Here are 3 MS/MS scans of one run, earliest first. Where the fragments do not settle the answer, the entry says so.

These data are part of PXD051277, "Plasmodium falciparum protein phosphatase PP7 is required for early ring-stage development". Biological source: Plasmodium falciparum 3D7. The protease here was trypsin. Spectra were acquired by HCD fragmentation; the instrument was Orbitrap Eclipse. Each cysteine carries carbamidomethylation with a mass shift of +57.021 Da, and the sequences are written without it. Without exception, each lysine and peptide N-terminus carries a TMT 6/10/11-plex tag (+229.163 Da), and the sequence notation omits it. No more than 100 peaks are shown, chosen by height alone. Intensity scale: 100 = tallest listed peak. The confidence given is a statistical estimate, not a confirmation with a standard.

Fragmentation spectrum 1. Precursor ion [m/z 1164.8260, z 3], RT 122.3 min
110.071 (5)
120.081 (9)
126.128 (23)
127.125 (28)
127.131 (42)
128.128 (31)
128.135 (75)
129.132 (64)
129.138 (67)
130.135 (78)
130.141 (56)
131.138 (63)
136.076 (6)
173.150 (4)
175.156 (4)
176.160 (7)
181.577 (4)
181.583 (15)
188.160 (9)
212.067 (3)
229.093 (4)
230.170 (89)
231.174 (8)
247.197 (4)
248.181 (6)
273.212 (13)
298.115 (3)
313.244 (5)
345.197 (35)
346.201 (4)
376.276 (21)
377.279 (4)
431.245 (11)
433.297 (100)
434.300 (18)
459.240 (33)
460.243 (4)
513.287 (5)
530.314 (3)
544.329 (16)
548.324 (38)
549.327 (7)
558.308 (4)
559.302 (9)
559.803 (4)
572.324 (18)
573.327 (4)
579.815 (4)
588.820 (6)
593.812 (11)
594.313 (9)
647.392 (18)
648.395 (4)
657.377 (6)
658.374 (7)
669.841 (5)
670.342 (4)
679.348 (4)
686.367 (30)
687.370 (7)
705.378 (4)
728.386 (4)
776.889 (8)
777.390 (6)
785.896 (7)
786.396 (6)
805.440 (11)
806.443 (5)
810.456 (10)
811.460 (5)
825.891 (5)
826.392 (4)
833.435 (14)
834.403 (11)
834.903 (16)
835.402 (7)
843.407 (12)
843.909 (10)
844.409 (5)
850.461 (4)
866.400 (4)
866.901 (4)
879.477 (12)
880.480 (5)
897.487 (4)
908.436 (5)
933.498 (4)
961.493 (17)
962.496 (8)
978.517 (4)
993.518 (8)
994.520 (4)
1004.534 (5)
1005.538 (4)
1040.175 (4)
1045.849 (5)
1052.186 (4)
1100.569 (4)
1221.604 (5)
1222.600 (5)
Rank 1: no confident match

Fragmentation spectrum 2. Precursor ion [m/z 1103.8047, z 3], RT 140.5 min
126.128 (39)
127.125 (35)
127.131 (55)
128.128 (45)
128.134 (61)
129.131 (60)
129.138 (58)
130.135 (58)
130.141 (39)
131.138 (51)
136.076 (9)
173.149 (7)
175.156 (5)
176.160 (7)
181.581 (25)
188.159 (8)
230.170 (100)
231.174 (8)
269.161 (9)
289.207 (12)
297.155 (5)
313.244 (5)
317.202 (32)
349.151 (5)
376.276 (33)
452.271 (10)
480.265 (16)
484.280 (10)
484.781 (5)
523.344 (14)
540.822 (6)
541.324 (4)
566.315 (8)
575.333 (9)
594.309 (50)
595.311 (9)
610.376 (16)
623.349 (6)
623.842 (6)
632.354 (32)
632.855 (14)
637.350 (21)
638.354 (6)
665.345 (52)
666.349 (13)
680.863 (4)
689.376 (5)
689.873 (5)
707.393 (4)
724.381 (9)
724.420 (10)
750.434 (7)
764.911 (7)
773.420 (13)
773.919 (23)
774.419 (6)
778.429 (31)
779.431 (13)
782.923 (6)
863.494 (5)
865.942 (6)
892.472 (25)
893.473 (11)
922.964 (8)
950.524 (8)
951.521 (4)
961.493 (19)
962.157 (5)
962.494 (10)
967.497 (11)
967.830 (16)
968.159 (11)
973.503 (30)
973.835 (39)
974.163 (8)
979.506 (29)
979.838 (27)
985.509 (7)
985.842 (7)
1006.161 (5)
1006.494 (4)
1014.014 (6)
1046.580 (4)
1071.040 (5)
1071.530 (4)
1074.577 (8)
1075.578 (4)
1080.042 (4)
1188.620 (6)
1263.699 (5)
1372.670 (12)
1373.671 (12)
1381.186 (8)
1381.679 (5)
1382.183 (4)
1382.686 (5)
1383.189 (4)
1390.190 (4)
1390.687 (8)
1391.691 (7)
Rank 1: unassigned

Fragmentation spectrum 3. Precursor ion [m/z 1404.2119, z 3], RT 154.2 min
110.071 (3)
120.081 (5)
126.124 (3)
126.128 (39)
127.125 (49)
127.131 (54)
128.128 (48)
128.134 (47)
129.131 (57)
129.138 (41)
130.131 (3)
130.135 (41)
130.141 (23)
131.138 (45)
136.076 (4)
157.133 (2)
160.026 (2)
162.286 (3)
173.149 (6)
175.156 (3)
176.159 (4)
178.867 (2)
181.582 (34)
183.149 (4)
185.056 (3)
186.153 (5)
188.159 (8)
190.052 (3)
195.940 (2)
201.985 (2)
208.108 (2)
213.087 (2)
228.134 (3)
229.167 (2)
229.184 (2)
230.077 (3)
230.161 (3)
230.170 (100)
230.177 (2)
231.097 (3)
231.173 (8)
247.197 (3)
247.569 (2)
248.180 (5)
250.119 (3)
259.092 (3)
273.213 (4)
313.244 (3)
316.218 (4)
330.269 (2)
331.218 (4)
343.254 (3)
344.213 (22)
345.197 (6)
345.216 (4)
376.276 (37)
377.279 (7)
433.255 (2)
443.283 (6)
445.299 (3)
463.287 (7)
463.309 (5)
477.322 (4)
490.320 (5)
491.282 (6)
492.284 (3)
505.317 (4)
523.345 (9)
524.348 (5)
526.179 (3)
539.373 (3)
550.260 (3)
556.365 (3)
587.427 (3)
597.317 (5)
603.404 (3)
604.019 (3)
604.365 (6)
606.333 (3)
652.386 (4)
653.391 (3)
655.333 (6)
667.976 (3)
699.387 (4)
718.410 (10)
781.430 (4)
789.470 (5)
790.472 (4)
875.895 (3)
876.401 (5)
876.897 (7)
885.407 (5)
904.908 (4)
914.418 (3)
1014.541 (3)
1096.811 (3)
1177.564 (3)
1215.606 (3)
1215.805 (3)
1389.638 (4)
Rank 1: NFLNFRGDDS[Phospho]EEDGPIDNS[Phospho]NPDS[Phospho]S[Phospho]EEEEFK 75%
Fragment assignments: {"120.081": "imm F", "126.124": "reporter ion", "126.128": "reporter ion", "127.125": "reporter ion", "127.131": "reporter ion", "128.128": "reporter ion", "128.134": "reporter ion", "129.131": "reporter ion", "129.138": "reporter ion", "130.131": "reporter ion", "130.135": "reporter ion", "130.141": "reporter ion", "131.138": "reporter ion", "230.170": "whole tag", "231.173": "whole tag+i", "316.218": "a1", "344.213": "b1", "345.216": "b1+i", "376.276": "y1", "377.279": "y1+i", "463.287": "a2", "491.282": "b2", "492.284": "b2+i", "523.345": "y2", "524.348": "y2+i", "597.317": "b8(2+)", "604.365": "b3", "652.386": "y3", "653.391": "y3+i", "718.410": "b4", "781.430": "y4", "875.895": "b13-98(2+)", "876.401": "b13-98(2+)+i", "876.897": "b13-98(2+)+2i"}